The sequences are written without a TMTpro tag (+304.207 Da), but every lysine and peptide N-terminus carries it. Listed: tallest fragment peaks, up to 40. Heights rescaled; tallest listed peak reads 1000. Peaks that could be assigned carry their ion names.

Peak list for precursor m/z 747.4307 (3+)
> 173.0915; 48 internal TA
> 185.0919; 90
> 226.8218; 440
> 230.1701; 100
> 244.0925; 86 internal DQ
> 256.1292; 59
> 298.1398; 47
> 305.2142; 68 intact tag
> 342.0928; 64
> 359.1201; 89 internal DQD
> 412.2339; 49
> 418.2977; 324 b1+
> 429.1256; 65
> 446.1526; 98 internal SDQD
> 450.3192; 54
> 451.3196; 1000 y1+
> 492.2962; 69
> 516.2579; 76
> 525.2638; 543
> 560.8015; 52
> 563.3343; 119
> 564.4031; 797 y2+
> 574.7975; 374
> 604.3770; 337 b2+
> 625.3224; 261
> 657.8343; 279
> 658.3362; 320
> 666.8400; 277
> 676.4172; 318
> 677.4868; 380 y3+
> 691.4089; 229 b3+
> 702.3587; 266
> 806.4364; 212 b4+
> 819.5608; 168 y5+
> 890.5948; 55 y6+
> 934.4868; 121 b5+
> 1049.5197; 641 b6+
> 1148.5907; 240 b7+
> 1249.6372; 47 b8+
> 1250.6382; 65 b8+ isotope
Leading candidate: LWSDQDVTTAAALLK
Confidence: very high
Alternatives: none close
Monoisotopic mass: 2239.2709 Da
Matched intensity: 56%
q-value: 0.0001
Precursor neutral mass: 2239.270 Da
Residues the ladder does not order: none

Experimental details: The sample was digested using trypsin. MS instrument: Orbitrap Fusion Lumos.